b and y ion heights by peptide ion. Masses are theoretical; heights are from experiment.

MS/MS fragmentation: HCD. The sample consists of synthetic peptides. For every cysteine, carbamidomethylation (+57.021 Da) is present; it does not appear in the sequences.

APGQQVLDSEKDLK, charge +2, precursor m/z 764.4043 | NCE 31
147.11 (19.23) = y1+,
169.10 (15.38) = b2+,
226.12 (7.69) = b3+,
260.20 (53.86) = y2+,
354.18 (26.93) = b4+,
375.22 (19.23) = y3+,
482.24 (15.38) = b5+,
503.32 (15.38) = y4+,
581.30 (19.23) = b6+,
634.81 (30.76) = b12++,
651.85 (7.69) = y11++,
680.36 (23.07) = y12++,
691.35 (11.54) = b13++,
694.39 (7.69) = b7+,
719.39 (34.62) = y6+,
728.89 (100.00) = y13++,
809.42 (15.38) = b8+,
834.42 (34.62) = y7+,
947.50 (57.71) = y8+,
1025.49 (7.69) = b10+,
1046.57 (38.45) = y9+,
1153.58 (3.85) = b11+,
1174.63 (23.07) = y10+,
1268.61 (26.93) = b12+,
1359.71 (26.93) = y12+,
1381.70 (7.69) = b13+

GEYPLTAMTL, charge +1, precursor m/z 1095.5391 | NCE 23
536.27 (7.00) = y5+,
661.32 (33.01) = b6+,
732.36 (98.00) = b7+,
746.41 (98.00) = y7+,
863.40 (100.00) = b8+,
909.48 (27.00) = y8+,
964.44 (70.02) = b9+

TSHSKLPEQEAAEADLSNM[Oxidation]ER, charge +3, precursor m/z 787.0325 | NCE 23
175.12 (5.26) = y1+,
304.16 (5.26) = y2+,
326.15 (10.53) = b3+,
504.76 (15.78) = b9++,
541.27 (5.26) = b5+,
565.24 (21.06) = y4+,
569.28 (36.84) = b10++,
576.25 (5.26) = y10++,
604.80 (78.96) = b11++,
640.32 (78.96) = b12++,
652.27 (68.41) = y5+,
654.36 (21.06) = b6+,
704.84 (100.00) = b13++,
740.36 (68.41) = b14++,
765.36 (42.11) = y6+,
797.87 (63.13) = b15++,
853.37 (15.78) = y15++,
854.41 (42.11) = b16++,
880.38 (63.13) = y7+,
897.93 (15.78) = b17++,
951.42 (68.41) = y8+,
1017.48 (15.78) = y18++,
1080.46 (47.36) = y9+,
1137.55 (5.26) = b10+,
1151.50 (42.11) = y10+,
1222.54 (15.78) = y11+

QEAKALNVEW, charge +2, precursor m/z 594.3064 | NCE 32
205.10 (97.22) = y1+,
258.11 (18.05) = b2+,
329.15 (12.50) = b3+,
334.14 (23.61) = y2+,
492.26 (15.28) = b9++,
660.34 (100.00) = y5+,
755.40 (20.84) = b7+,
854.47 (22.22) = b8+,
930.50 (16.66) = y8+,
983.52 (22.22) = b9+

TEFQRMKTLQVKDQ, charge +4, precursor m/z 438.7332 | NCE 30
147.08 (100.00) = y1+,
231.10 (17.00) = b2+,
262.10 (13.00) = y2+,
309.17 (3.00) = y5++,
365.71 (5.00) = y6++,
379.20 (2.00) = b9+++,
390.20 (23.00) = y3+,
416.23 (6.00) = y7++,
458.92 (5.00) = y11+++,
461.23 (5.00) = b7++,
480.28 (2.00) = y8++,
489.27 (32.01) = y4+,
507.95 (87.01) = y12+++,
511.76 (3.00) = b8++,
535.95 (3.00) = b13+++,
545.80 (1.00) = y9++,
550.96 (41.99) = y13+++,
568.30 (1.00) = b9++,
617.33 (25.00) = y5+,
623.85 (3.00) = y10++,
632.33 (41.99) = b10++,
687.88 (4.00) = y11++,
730.41 (12.00) = y6+,
761.41 (3.00) = y12++,
831.46 (5.00) = y7+,
921.46 (2.00) = b7+

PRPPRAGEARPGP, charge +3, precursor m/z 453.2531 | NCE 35
116.07 (14.00) = y1+,
173.09 (12.00) = y2+,
254.16 (34.01) = b2+,
270.14 (16.00) = y3+,
302.69 (10.00) = b5++,
426.25 (4.00) = y4+,
431.24 (5.00) = b8++,
455.75 (2.00) = y9++,
466.76 (5.00) = b9++,
497.28 (17.00) = y5+,
504.27 (13.00) = y10++,
552.80 (100.00) = y11++,
626.33 (4.00) = y6+,
683.35 (11.00) = y7+,
754.38 (14.00) = y8+

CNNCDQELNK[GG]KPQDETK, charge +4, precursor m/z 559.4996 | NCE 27
147.11 (8.00) = y1+,
248.16 (26.00) = y2+,
275.08 (18.01) = b2+,
359.17 (12.00) = y6++,
377.20 (4.00) = y3+,
389.12 (15.00) = b3+,
401.21 (4.00) = y9+++,
423.22 (8.00) = y7++,
438.91 (12.00) = y10+++,
524.61 (8.00) = y12+++,
544.29 (18.99) = y8++,
549.15 (15.00) = b4+,
562.95 (6.00) = y13+++,
601.31 (85.01) = y9++,
616.29 (13.00) = y14+++,
654.31 (29.00) = y15+++,
657.85 (100.00) = y10++,
664.18 (37.99) = b5+,
692.32 (9.00) = y16+++,
717.34 (43.99) = y6+,
722.38 (60.01) = y11++,
786.40 (8.00) = y12++,
792.24 (14.00) = b6+,
843.92 (12.00) = y13++,
845.44 (10.00) = y7+,
921.28 (18.01) = b7+

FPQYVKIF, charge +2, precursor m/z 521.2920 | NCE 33
166.09 (32.01) = y1+,
245.13 (13.00) = b2+,
279.17 (17.00) = y2+,
373.19 (11.00) = b3+,
382.21 (2.00) = b6++,
399.23 (1.00) = y6++,
407.27 (21.00) = y3+,
438.75 (8.00) = b7++,
447.76 (100.00) = y7++,
506.33 (9.00) = y4+,
536.25 (10.00) = b4+,
635.32 (16.00) = b5+,
669.40 (17.00) = y5+,
763.41 (11.00) = b6+,
797.46 (12.00) = y6+,
876.50 (4.00) = b7+,
894.51 (7.00) = y7+

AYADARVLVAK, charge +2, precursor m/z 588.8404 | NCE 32
147.11 (81.01) = y1+,
218.15 (100.00) = y2+,
235.11 (66.99) = b2+,
306.14 (9.00) = b3+,
317.22 (22.00) = y3+,
324.66 (3.00) = b6++,
374.19 (9.00) = b7++,
378.76 (38.99) = y7++,
421.17 (7.00) = b4+,
430.30 (6.00) = y4+,
430.73 (12.00) = b8++,
436.27 (5.00) = y8++,
471.79 (21.00) = y9++,
480.27 (5.00) = b9++,
515.79 (1.00) = b10++,
529.37 (3.00) = y5+,
553.32 (38.99) = y10++,
648.31 (11.00) = b6+,
685.47 (5.00) = y6+,
747.38 (21.00) = b7+,
756.51 (42.99) = y7+,
860.46 (54.98) = b8+,
871.54 (30.00) = y8+,
942.57 (73.00) = y9+,
959.53 (79.98) = b9+,
1030.57 (49.00) = b10+,
1105.64 (4.00) = y10+

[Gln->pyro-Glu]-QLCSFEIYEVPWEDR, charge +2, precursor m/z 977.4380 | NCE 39
175.12 (52.98) = y1+,
225.12 (27.00) = b2+,
290.15 (29.00) = y2+,
385.15 (52.00) = b3+,
472.19 (26.00) = b4+,
619.25 (8.00) = b5+,
702.32 (100.00) = y5+,
748.30 (14.00) = b6+,
801.39 (36.01) = y6+,
930.43 (20.00) = y7+,
1093.49 (47.00) = y8+,
1206.58 (16.00) = y9+,
1335.62 (16.00) = y10+